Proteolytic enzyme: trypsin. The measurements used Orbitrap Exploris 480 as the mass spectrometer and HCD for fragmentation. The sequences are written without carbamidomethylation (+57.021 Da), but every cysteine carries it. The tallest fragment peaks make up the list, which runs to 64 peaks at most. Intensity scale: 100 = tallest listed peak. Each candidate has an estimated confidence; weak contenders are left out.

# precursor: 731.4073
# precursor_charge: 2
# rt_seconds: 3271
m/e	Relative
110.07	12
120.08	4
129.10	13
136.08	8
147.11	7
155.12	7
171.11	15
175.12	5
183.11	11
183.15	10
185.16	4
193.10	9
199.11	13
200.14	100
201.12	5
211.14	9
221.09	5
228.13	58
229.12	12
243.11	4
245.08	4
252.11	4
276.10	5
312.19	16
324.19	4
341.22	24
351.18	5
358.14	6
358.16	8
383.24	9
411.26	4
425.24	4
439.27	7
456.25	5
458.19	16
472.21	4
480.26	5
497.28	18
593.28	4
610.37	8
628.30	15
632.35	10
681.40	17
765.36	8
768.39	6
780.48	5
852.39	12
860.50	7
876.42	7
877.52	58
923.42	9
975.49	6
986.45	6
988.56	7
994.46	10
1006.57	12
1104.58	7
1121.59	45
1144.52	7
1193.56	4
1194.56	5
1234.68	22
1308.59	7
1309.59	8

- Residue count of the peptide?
  It contains 13 residues.

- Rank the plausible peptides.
  1. NLIDEPVAINHVK - almost certain, 99%

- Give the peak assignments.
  {"200.14": "a2", "877.52": "y8", "228.13": "b2", "1121.59": "y10", "341.22": "b3", "1234.68": "y11", "497.28": "y4", "681.40": "y6", "171.11": "VA internal", "129.10": "y1-H2O", "110.07": "imm. H", "229.12": "ID internal", "1006.57": "y9", "632.35": "PVAINH internal", "383.24": "y3", "610.37": "y5", "358.16": "IDE internal", "860.50": "y8-NH3", "439.27": "y8^2", "147.11": "y1", "988.56": "y9-H2O", "1104.58": "y10-NH3", "456.25": "b4", "201.12": "ID-CO internal", "351.18": "NHV internal", "780.48": "y7", "480.26": "y4-NH3", "245.08": "DE internal", "252.11": "NH internal", "324.19": "b3-NH3"}

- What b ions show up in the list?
  b2, b3 and b4.

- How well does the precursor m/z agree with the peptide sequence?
  theoretical_mz=731.4066; error=+0.9 ppm.